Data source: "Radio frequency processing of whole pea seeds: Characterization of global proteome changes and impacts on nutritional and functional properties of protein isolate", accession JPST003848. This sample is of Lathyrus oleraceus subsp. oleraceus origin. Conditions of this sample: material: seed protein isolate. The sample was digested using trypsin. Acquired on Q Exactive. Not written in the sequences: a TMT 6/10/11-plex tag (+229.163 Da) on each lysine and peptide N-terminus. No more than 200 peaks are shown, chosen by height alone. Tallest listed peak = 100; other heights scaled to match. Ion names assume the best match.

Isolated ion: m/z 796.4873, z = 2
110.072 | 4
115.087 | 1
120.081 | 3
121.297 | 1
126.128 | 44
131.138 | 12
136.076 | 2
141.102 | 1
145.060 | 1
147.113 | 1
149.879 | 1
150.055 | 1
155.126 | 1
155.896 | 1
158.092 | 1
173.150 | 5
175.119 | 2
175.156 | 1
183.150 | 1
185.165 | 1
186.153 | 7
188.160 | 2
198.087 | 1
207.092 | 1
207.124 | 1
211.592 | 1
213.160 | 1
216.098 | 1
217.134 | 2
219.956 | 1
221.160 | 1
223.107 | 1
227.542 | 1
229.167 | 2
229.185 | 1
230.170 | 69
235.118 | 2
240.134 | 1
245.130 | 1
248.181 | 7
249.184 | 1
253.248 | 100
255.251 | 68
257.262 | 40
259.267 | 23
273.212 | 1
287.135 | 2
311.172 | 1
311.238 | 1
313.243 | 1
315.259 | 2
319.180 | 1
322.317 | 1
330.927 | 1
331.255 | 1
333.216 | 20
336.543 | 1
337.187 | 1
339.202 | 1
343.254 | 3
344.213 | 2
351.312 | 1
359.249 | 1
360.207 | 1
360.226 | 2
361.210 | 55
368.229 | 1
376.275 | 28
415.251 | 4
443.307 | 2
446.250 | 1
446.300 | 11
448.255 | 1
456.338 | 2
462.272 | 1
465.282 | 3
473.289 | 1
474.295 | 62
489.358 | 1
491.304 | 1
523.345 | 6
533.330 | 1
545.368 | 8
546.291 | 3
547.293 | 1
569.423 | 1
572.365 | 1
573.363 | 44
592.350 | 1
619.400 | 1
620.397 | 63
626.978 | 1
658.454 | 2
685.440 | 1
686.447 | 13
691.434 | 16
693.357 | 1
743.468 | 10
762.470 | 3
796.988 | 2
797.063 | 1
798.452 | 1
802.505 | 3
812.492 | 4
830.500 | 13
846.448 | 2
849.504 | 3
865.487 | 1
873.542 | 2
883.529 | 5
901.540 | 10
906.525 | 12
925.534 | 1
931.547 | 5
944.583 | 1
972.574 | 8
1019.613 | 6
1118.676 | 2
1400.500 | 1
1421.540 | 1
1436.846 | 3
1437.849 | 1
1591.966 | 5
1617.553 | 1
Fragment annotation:
y1+ 376.275
y2+ 523.345
y3+ 620.397
y4+ 691.434
y5+ 762.470
y6+ 849.504
y7+ 906.525
y8+ 1019.613
y9+ 1118.676
b1+ 361.210
b2+ 474.295
b3+ 573.363
b4+ 686.447
b5+ 743.468
b6+ 830.500
b7+ 901.540
b8+ 972.574
y1-NH3+ 359.249
b6-H2O+ 812.492
b7-H2O+ 883.529
a1+ 333.216
a2+ 446.300
a3+ 545.368
a4+ 658.454
a6+ 802.505
a7+ 873.542
a8+ 944.583
precursor+ 1591.966
int GS 145.060
int LV-CO 185.165
int GSA-H2O 198.087
int LV 213.160
int GSA 216.098
int PF-CO 217.134
int AAP 240.134
int PF 245.130
int GSAA 287.135
immonium F 120.081
intact tag 230.170
reporter ion 126.128
reporter ion 131.138
Peptide: MLVIGSAAPFK
Reliability: 0.99
Theoretical neutral mass: 1590.9573 Da
Backbone bonds with an ion: 10 of 10
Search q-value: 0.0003
Observed mass: 1590.960 Da